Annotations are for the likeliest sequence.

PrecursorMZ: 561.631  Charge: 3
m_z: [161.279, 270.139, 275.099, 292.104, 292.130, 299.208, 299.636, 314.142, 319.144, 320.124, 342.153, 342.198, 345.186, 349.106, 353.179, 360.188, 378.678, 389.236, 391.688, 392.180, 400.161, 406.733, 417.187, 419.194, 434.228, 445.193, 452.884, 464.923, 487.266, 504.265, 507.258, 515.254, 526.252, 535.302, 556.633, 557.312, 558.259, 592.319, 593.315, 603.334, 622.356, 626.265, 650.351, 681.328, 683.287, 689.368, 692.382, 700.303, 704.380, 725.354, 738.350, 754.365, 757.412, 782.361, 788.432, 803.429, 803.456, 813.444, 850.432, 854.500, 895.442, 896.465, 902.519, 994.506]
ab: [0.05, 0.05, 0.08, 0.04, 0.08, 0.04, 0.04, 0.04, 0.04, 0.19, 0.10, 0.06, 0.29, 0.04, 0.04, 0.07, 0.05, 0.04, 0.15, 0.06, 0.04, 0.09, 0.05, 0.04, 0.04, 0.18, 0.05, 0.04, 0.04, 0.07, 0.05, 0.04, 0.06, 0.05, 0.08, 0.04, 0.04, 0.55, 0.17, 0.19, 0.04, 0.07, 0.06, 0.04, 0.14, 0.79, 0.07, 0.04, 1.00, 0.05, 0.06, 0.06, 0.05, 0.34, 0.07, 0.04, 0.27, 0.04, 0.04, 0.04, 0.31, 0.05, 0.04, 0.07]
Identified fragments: 342.153 -> b6++, 345.186 -> y7++, 391.688 -> b7++, 400.161 -> b3-H2O, 535.302 -> y5, 592.319 -> y6, 626.265 -> b5, 683.287 -> b6, 689.368 -> y7, 754.365 -> a7, 782.361 -> b7, 788.432 -> y8, 895.442 -> b8, 994.506 -> b9
Peptide candidates:
1. (+57.02)-LC(+57.02)SAHGVLVPGGFGVR, probability 0.35
Observed mass: 1681.871 Da

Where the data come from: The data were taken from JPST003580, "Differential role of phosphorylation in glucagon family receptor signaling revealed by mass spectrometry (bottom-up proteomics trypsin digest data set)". Material from Homo sapiens was analysed. Sample details: strain: FreeStyle 293-F; material: cells; treatment: glucagon (1-29); dose: 1 µM; time: 10 min. Protease used: trypsin.